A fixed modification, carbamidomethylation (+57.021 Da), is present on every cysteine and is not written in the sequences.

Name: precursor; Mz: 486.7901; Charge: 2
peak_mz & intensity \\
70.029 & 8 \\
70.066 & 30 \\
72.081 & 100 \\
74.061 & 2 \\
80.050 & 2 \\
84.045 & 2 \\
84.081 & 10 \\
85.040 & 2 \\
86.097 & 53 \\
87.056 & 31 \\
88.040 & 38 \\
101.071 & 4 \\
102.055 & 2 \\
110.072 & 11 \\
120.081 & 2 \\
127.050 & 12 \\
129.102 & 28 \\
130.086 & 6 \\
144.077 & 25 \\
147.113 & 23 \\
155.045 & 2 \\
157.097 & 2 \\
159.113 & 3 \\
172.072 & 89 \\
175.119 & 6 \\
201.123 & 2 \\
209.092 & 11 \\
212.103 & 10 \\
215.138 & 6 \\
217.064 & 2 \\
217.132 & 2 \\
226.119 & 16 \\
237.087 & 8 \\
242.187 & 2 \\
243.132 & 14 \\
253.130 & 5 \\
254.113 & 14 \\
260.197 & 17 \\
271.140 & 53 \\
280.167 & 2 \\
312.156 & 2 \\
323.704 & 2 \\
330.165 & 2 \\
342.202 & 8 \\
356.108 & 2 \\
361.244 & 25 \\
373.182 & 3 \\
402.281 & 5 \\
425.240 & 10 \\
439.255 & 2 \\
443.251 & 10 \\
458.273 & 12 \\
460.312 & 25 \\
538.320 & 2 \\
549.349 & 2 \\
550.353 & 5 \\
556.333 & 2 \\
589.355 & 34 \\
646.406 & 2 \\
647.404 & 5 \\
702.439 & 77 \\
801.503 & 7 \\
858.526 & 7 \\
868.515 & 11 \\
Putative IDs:
1. NGVLEVTLK (prob. 99%)
Modified residues: none; Molecular formula: C43H77N11O14; Monoisotopic mass: 971.5651 Da; Error: +0.5 ppm; Bond coverage: 8 of 8; Species: Nitrososphaera viennensis; Neutral mass: 971.566 Da; Residues the ladder does not order: none
Identified fragments: imm. V (72.081), imm. T (74.061), imm. E-H2O (84.045), imm. K-NH3 (84.081), imm. L/I (86.097), a1 (87.056), imm. E (102.055), y1-H2O (129.102), y1-NH3 (130.086), a2 (144.077), y1 (147.113), b2-NH3 (155.045), int GV (157.097), b2 (172.072), int VT (201.123), int TL (215.138), y2-H2O (242.187), int LE (243.132), b3-H2O (253.130), b3-NH3 (254.113), y2 (260.197), b3 (271.140), int EVT-H2O (312.156), int EVT (330.165), int VLE (342.202), y3 (361.244), int LEVT (443.251), y4 (460.312), y5 (589.355), y6 (702.439), y7 (801.503), y8 (858.526)

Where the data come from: Organism: Nitrososphaera viennensis EN76. Experimental condition: strain: EN76; material: cells; treatment: copper limitation (TETA chelator); time: 13 days; extract: TRIzol protein extract. Protease for the digest: trypsin. Instrument: Q Exactive Plus. Fragments with a clear isotope pattern were recalculated as singly charged ions.